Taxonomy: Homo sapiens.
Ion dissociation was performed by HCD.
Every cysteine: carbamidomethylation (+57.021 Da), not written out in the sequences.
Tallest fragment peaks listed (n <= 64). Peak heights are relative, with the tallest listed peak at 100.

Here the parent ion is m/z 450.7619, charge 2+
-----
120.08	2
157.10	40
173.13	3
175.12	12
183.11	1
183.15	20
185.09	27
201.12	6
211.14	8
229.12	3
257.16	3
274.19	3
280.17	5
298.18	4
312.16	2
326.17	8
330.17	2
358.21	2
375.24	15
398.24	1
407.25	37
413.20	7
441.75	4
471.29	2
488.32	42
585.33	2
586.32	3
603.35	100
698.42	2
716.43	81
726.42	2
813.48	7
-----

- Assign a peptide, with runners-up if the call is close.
  1. SPLDLTVR (99%)

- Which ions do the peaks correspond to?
  603.35  y5
716.43  y6
488.32  y4
157.10  a2
407.25  y7 2+
185.09  b2
183.15  internal PL-CO
375.24  y3
175.12  y1
211.14  internal PL
326.17  internal PLD
413.20  b4
813.48  y7
201.12  internal TV
280.17  b3-H2O
298.18  b3
441.75  precursor-H2O 2+
229.12  internal LD
274.19  y2
173.13  internal TV-CO
257.16  y2-NH3
586.32  y5-NH3
585.33  y5-H2O
698.42  y6-H2O
312.16  internal DLT-H2O
358.21  y3-NH3
330.17  internal DLT
471.29  y4-NH3
398.24  y7-H2O 2+
183.11  internal TV-H2O

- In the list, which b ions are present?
  b2, b3 and b4.

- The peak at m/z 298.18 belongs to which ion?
  That's b3 at m/z 298.18, in other words the first 3 residues (SPL), charge 1+.

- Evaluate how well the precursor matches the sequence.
  m/z calculated: 450.7611. Resulting error: +1.8 ppm.

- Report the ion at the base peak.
  m/z 603.35 is y5: the last 5 residues (DLTVR), charge 1+.